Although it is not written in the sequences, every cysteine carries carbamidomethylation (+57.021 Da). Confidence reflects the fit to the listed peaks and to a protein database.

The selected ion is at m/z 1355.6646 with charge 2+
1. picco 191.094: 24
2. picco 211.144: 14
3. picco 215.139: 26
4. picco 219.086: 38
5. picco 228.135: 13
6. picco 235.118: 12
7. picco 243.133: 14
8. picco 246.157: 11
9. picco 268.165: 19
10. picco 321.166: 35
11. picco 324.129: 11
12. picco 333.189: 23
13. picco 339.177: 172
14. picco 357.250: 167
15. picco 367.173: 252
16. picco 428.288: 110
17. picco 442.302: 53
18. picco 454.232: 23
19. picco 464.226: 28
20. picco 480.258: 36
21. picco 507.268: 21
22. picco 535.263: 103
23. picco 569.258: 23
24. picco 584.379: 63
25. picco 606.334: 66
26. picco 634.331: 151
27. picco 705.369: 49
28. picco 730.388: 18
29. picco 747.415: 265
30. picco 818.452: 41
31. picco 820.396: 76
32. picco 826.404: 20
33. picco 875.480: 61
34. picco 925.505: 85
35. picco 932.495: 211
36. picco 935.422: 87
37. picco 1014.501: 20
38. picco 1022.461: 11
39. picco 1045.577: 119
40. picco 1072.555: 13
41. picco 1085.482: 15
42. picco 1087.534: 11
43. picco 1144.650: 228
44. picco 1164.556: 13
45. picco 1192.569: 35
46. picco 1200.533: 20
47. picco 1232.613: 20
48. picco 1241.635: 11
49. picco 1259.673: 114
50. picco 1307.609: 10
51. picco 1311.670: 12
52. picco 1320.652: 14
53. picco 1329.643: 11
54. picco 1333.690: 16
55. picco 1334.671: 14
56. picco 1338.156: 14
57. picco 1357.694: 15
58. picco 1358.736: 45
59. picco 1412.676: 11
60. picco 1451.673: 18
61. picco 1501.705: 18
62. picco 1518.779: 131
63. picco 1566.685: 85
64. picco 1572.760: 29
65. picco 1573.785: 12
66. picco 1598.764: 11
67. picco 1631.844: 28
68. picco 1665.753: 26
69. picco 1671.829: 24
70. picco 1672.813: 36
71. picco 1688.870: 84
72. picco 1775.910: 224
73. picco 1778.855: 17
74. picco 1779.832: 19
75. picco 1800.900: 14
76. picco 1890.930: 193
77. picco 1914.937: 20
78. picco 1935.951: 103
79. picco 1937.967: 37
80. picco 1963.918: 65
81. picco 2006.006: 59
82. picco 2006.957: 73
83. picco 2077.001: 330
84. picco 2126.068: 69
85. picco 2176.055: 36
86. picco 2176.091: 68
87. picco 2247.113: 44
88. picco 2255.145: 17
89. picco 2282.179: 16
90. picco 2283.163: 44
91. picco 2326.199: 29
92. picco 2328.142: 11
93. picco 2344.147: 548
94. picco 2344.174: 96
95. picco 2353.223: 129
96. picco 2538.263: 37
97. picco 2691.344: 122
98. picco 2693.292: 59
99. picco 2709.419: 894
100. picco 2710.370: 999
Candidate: ATGHPAVADDSGLCVDVLGGAPGIFSAR - high
Modified residues: only the fixed ones
Molecular formula: C116H184N34O39S
Theoretical neutral mass: 2709.3181 Da
Intensity explained: 52%
Bonds covered: 22 of 27
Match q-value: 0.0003
From protein: dITP/XTP pyrophosphatase (rdgB, A0ABY3Z7S4)
Protein's organism: Streptomyces rimosus
Measured neutral mass: 2709.315 Da
Peak assignments: 246.157: y2, 333.189: y3, 480.258: y4, 747.415: y7, 818.452: y8, 875.480: y9, 932.495: y10, 1045.577: y11, 1144.650: y12, 1259.673: y13, 1358.736: y14, 1518.779: y15, 1631.844: y16, 1688.870: y17, 1775.910: y18, 1890.930: y19, 2077.001: y21, 2176.055: y22, 2247.113: y23, 2344.147: y24, 2538.263: y26, 367.173: b4, 464.226: b5, 535.263: b6, 634.331: b7, 705.369: b8, 820.396: b9, 935.422: b10, 1022.461: b11, 1192.569: b13, 1451.673: b15, 1566.685: b16, 1665.753: b17, 1778.855: b18, 1963.918: b21, 730.388: y7-NH3, 1232.613: y25-NH3++, 339.177: a4, 507.268: a6, 606.334: a7, 228.135: internal-LGG, 235.118: internal-HP, 268.165: internal-PAV, 454.232: internal-PAVAD, 569.258: internal-PAVADD

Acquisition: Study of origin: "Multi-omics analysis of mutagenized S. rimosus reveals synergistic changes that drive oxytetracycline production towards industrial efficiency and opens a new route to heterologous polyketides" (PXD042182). Sample species: Streptomyces rimosus subsp. rimosus. Conditions of this sample: material: cells. The digest was prepared with trypsin. Instrument: Q Exactive HF. Where isotope peaks gave a fragment's charge, it was converted to its singly charged m/z.